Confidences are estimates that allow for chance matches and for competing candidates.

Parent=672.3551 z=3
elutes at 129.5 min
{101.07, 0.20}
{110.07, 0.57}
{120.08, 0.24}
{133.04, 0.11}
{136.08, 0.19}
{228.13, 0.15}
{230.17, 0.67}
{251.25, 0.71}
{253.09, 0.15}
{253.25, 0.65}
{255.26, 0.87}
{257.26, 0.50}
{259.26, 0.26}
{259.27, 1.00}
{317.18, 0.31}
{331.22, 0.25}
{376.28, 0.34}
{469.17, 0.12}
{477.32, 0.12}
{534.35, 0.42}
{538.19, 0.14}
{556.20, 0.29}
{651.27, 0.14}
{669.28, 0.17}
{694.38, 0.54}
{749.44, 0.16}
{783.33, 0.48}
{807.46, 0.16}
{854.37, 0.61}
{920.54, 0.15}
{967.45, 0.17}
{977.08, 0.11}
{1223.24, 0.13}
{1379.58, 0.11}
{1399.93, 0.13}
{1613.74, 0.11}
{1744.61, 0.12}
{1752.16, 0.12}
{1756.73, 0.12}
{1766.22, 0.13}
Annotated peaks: 101.07: Q immonium | 110.07: H immonium | 133.04: C(cam) immonium | 230.17: tag ion | 253.09: b2+ | 376.28: y1+ | 469.17: b4+ | 477.32: y2+ | 534.35: y3+ | 538.19: b5-H2O+ | 556.20: b5+ | 651.27: b6-H2O+ | 669.28: b6+ | 694.38: y4+ | 783.33: b7+ | 807.46: y5+ | 854.37: b8+ | 920.54: y6+ | 967.45: b9+
Candidates:
- HDDTSLNAIQLLC[Carbamidomethyl]GTK[TMT6plex], probability 0.99
Mods: carbamidomethylation on C13 and a TMT 6/10/11-plex tag on K16
Elemental formula: C82[13C]4H144N23[15N]O29S
Calculated monoisotopic mass: 2014.0356 Da
Mass error: +3.9 ppm
Share of listed intensity explained: 47%
Backbone bonds with an ion: 13 of 15
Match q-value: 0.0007
From protein: Vitelline membrane outer layer 1-like protein (MGAL_10B064031, A0A8B6E1P9)
Position in protein: 68-83
Stretches of unproven order: H1-D2, D3-T4

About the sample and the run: Taxonomy: Mytilus galloprovincialis. The sample: run type: fraction series; material: hemocytes; tmt mix: 5 control and 5 Vibrio splendidus infected pools; fraction: high pH fraction 6. Enzyme: trypsin. Run on LTQ Orbitrap Elite.